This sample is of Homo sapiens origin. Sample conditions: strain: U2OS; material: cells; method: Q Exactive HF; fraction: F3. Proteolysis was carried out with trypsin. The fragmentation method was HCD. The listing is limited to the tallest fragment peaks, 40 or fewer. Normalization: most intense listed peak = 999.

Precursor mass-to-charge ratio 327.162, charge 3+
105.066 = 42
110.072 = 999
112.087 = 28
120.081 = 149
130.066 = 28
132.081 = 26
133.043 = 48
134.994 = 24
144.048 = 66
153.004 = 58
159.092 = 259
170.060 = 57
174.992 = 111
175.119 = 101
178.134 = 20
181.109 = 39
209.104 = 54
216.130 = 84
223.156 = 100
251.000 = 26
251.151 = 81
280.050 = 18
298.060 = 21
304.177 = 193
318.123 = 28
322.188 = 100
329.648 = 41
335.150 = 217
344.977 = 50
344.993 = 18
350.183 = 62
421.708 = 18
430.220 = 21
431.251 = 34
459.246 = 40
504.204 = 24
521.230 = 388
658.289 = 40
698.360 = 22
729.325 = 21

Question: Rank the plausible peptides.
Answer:
- HIAHWC(cam)R: 0.99

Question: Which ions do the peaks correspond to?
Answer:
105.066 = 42 unassigned
110.072 = 999 H immonium
112.087 = 28 R-NH3 immonium
120.081 = 149 unassigned
130.066 = 28 unassigned
132.081 = 26 unassigned
133.043 = 48 C(cam) immonium
134.994 = 24 unassigned
144.048 = 66 unassigned
153.004 = 58 unassigned
159.092 = 259 W immonium
170.060 = 57 unassigned
174.992 = 111 unassigned
175.119 = 101 y1
178.134 = 20 unassigned
181.109 = 39 int. AH-CO
209.104 = 54 int. AH
216.130 = 84 unassigned
223.156 = 100 a2
251.000 = 26 unassigned
251.151 = 81 b2
280.050 = 18 unassigned
298.060 = 21 unassigned
304.177 = 193 b3-H2O
318.123 = 28 y2-NH3
322.188 = 100 b3
329.648 = 41 y4++
335.150 = 217 y2
344.977 = 50 unassigned
344.993 = 18 unassigned
350.183 = 62 unassigned
421.708 = 18 y6++
430.220 = 21 unassigned
431.251 = 34 a4
459.246 = 40 b4
504.204 = 24 y3-NH3
521.230 = 388 y3
658.289 = 40 y4
698.360 = 22 unassigned
729.325 = 21 y5